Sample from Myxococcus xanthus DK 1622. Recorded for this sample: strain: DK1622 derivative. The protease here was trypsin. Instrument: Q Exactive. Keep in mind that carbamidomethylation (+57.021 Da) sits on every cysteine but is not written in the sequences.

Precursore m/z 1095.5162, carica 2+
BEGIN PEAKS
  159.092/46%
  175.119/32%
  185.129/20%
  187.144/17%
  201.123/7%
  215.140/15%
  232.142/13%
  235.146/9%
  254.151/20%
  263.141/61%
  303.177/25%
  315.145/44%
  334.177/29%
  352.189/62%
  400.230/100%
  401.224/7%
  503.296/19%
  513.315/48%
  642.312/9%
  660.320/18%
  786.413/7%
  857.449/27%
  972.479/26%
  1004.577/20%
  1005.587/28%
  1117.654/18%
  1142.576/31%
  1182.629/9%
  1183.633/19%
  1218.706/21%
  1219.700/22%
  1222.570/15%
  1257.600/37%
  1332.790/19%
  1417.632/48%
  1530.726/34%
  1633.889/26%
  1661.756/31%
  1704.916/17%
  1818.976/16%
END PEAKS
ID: TLWQMLCDGIDATGDIPAGR (0.99)
Mods: only the fixed ones | Calculated mass: 2189.0245 Da | Precursor error: -3.0 ppm | Backbone bonds with an ion: 15 of 19 | Source protein: Polyketide synthase type I (MXAN_4301, Q1D4E7) | Protein positions: 48-67 | Protein's organism: Myxococcus xanthus | Stretches of unproven order: T1-L2, G9-I10, T13-D15
Assigned peaks: 175.12 [y1], 232.14 [y2], 303.18 [y3], 400.23 [y4], 513.32 [y5], 786.41 [y8], 857.45 [y9], 972.48 [y10], 1142.58 [y12], 1257.60 [y13], 1417.63 [y14], 1530.73 [y15], 1661.76 [y16], 215.14 [b2], 401.22 [b3], 660.32 [b5], 642.31 [b5-H2O], 187.14 [a2], 315.15 [internal WQ], 159.09 [imm(W)]